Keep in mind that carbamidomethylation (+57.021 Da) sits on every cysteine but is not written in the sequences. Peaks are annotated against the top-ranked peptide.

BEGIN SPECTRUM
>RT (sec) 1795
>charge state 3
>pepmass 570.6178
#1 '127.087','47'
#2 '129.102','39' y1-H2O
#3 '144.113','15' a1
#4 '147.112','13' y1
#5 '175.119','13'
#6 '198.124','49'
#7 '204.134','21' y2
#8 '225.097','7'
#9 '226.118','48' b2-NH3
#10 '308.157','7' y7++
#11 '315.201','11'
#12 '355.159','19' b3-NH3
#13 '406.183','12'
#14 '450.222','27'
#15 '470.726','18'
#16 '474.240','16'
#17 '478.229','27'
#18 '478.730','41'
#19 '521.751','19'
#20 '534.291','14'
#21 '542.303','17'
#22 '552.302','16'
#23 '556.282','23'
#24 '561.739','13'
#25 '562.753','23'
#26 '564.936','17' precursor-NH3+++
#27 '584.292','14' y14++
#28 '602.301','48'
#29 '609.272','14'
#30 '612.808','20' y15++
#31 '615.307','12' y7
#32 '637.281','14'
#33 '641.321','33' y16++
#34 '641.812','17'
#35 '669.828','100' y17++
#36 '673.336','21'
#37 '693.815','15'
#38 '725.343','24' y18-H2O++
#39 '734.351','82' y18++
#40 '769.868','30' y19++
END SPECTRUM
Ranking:
#1 [Carbamyl]-KAEGGGGGGRPGAPAAGDGK, probability 0.90
Modifications: carbamylation on the N-terminus
Error: +4.4 ppm
Explained intensity: 49%
Source protein: Heterogeneous nuclear ribonucleoprotein U (HNRNPU, Q00839)
Taxon: Homo sapiens
Measured neutral mass: 1708.832 Da
Residues the ladder does not order: G7-A13, P14-D18

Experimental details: Biological source: Homo sapiens. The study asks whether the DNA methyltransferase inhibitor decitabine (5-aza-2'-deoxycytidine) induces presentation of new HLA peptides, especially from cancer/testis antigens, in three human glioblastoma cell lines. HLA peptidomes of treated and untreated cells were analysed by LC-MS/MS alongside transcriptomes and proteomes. Sample details: material: glioblastoma cell line cells. Fragmentation | HCD.